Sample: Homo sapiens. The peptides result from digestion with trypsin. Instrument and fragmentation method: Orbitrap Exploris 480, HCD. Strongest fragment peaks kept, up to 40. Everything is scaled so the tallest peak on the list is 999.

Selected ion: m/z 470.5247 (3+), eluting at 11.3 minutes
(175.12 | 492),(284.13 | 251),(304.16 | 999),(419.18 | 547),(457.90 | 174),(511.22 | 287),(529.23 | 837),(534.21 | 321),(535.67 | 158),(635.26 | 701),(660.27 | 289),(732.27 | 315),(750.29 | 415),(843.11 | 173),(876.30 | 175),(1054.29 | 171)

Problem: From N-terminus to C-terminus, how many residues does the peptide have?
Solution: Residues: 11.

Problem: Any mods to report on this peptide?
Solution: Nope.

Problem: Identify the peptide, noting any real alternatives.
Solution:
1. ERENMDTDDER	99%

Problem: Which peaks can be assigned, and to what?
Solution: {"y1": 175.12, "y2": 304.16, "y3": 419.18, "b4-H2O": 511.22, "b4": 529.23, "y4": 534.21, "y5": 635.26, "b5": 660.27, "y6-H2O": 732.27, "y6": 750.29}

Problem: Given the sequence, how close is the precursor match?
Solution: The theoretical m/z is 470.5248, which gives an error of -0.2 ppm.

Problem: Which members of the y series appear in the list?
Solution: y1, y2, y3, y4, y5 and y6.

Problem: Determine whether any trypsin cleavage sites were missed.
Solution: Missed sites: 1, after R2.

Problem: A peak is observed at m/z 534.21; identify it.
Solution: The peak at m/z 534.21 is assigned to y4, which represents the last 4 residues (DDER), charge 1+.